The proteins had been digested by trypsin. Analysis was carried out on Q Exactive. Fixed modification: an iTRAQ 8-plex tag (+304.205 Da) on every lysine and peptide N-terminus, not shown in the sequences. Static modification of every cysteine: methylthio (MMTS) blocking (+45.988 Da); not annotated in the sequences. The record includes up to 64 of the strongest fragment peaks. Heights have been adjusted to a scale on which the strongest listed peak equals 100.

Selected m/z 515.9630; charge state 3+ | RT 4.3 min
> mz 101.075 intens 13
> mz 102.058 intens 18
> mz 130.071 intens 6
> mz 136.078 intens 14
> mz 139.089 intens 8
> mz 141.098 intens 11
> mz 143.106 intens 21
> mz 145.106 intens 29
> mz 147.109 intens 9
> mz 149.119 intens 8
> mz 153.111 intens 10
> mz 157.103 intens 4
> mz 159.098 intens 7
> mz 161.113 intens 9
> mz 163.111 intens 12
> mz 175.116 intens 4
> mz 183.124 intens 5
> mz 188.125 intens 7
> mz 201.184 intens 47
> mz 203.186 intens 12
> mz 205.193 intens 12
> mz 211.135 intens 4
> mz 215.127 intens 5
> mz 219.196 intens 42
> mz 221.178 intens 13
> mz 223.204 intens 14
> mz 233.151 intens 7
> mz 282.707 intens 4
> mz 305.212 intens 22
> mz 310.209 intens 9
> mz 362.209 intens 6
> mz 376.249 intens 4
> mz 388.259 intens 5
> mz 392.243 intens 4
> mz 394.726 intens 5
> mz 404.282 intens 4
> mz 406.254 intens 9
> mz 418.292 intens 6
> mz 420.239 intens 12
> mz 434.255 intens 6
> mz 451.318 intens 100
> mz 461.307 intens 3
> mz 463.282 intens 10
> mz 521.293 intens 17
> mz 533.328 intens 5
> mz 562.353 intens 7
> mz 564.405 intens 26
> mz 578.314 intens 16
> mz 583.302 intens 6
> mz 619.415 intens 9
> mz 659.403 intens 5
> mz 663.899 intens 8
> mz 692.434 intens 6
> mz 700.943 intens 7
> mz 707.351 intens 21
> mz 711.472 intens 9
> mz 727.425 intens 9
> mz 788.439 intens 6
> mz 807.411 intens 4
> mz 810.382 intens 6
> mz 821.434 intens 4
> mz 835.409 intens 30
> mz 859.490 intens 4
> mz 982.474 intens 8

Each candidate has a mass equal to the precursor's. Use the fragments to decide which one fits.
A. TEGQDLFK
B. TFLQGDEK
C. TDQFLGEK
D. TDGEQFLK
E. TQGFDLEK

Candidate D. Match counts for b and y ions: 4 for A, 2 for B, 3 for C, 10 for D and 2 for E.

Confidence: confident
Assignments: 451.32 (y1); 564.41 (y2); 282.71 (y2++); 711.47 (y3); 406.25 (b1); 521.29 (b2); 578.31 (b3); 707.35 (b4); 835.41 (b5); 982.47 (b6); 807.41 (a5); 305.21 (tag ion)